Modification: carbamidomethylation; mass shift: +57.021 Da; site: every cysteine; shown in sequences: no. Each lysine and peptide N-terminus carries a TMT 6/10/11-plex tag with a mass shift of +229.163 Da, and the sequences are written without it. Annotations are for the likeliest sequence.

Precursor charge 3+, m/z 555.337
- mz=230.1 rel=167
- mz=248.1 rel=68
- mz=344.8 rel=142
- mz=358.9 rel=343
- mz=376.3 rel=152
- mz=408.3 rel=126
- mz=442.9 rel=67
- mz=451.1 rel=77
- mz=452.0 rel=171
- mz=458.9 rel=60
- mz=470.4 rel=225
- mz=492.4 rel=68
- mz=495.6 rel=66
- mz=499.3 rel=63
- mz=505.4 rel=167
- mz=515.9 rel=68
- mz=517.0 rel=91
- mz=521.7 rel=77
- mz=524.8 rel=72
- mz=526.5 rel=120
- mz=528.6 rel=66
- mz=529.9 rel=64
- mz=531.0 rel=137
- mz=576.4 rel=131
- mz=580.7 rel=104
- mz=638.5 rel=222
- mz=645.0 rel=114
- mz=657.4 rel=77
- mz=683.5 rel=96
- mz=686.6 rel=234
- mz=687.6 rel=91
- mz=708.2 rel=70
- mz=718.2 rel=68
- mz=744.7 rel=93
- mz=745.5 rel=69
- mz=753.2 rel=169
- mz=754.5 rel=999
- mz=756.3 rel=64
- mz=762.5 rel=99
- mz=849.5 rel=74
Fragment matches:
  376.3 y1
  505.4 y2
  576.4 y3
  762.5 y4
  849.5 y5
  358.9 b2++
  408.3 b3++
  452.0 b4++
  580.7 b6++
  645.0 b7++
  442.9 b4-H2O++
Best hit: KEVSWAEK
Probability correct: 99%
Calculated monoisotopic mass: 1662.9913 Da | Intensity explained: 29% | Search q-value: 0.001 | Source protein: Phosphofructokinase domain-containing protein (PCAL00307_LOCUS5754, A0A6S8SG03) | Species: Pelagomonas calceolata | Observed mass: 1662.989 Da

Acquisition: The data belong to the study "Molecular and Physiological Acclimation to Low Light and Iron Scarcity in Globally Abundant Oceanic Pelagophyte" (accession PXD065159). Origin (species): Pelagomonas calceolata. Experimental condition: strain: CCMP1756; material: cells; medium: Aquil synthetic seawater; mixed conditions: iron replete, deplete and resupply at high and low light, day and night, plus pooled reference; fraction: 4. Proteins were cut into peptides with trypsin. Spectra from LTQ Orbitrap Velos, fragmentation method CID. Fragment m/z values are accurate only to about 0.5.